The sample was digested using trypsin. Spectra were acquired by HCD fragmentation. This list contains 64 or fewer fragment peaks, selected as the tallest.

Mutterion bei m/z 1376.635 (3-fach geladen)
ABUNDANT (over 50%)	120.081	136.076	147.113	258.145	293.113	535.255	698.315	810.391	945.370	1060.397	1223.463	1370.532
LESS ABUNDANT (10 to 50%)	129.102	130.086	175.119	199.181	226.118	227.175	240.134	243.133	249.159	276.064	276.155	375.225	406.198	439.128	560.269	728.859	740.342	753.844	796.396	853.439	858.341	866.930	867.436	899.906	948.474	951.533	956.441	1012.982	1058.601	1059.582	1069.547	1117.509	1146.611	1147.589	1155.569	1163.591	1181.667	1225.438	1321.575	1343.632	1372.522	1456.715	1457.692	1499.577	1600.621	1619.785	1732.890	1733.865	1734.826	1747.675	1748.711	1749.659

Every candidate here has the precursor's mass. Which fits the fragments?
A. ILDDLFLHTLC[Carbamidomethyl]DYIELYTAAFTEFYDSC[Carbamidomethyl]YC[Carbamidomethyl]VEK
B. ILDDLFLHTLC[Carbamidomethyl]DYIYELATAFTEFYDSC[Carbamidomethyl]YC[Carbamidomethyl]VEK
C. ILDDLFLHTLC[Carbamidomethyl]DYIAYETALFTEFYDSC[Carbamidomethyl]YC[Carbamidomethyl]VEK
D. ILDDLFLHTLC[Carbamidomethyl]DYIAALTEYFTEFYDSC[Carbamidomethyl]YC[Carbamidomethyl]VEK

B fits best. Series b and y, matched ions: 23 for A, 25 for B, 21 for C and 21 for D.

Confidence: 99%
Fragment ions: F immonium at 120.081, y1-H2O at 129.102, y1-NH3 at 130.086, Y immonium at 136.076, y1 at 147.113, a2 at 199.181, b2 at 227.175, internal EL at 243.133, y2-H2O at 258.145, internal C[Carbamidomethyl]D at 276.064, y2 at 276.155, internal YE at 293.113, y3 at 375.225, internal IYE at 406.198, internal C[Carbamidomethyl]DY at 439.128, y4 at 535.255, y5 at 698.315, b12 2+ at 728.859, b13 2+ at 810.391, y6 at 858.341, b14 2+ at 866.930, b14 2+ 13C at 867.436, y7 at 945.370, b15 2+ at 948.474, b16 2+ at 1012.982, y8 at 1060.397, b17 2+ at 1069.547, b19 2+ at 1155.569, b10 at 1181.667, y9 at 1223.463, y10 at 1370.532, b12 at 1456.715, y11 at 1499.577, y12 at 1600.621, b13 at 1619.785, b14 at 1732.890, y13 at 1747.675